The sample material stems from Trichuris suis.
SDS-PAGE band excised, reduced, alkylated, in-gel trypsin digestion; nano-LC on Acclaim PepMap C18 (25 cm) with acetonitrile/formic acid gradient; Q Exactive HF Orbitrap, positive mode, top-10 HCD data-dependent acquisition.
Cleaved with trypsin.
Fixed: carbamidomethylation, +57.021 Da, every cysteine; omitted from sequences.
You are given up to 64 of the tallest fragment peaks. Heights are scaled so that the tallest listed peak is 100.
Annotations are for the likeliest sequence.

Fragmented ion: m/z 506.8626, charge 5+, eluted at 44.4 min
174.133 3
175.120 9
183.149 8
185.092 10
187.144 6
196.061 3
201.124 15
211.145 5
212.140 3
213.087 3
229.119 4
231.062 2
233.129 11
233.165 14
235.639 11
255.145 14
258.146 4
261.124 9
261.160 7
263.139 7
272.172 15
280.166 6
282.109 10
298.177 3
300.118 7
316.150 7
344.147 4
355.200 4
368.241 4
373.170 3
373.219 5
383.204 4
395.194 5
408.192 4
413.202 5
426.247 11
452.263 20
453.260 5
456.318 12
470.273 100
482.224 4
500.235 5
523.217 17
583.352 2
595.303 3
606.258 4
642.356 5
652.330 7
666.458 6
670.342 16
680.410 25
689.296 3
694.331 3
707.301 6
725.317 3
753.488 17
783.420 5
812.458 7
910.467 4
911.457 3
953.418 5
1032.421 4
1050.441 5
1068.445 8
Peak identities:
* 175.120 = y1
* 183.149 = internal LP-CO
* 185.092 = internal PS
* 201.124 = b2
* 211.145 = internal LP
* 213.087 = internal DP
* 229.119 = internal ID
* 231.062 = internal DD
* 233.129 = internal PY-CO
* 235.639 = y4(2+)
* 255.145 = y2-NH3
* 258.146 = internal SIG
* 261.124 = internal PY
* 272.172 = y2
* 280.166 = internal PSI-H2O
* 282.109 = internal DPS-H2O
* 298.177 = internal PSI
* 300.118 = internal DPS
* 316.150 = b3
* 344.147 = internal LDD
* 355.200 = internal PSIG
* 373.219 = y3
* 395.194 = b4-H2O
* 408.192 = internal PYF
* 413.202 = b4
* 452.263 = y4-H2O
* 470.273 = y4
* 482.224 = b5-H2O
* 500.235 = b5
* 523.217 = internal PYFD
* 583.352 = y5
* 595.303 = b6-H2O
* 652.330 = b7-H2O
* 670.342 = b7
* 680.410 = y6
* 725.317 = internal PYFDTT
* 783.420 = b8
* 910.467 = y8
Best hit: SIDPSIGLPYFDTTLDDPLPTPR
Certainty: 99%
PTMs: none
Elemental formula: C115H176N26O38
Matched intensity: 71%
Bonds covered: 13 of 22
Protein: Tyrosinase copper-binding domain-containing protein (M513_03173, A0A085N949)
Measured neutral mass: 2529.277 Da
Residues whose order the peaks leave open: S1-I2, I6-G7, P9-L15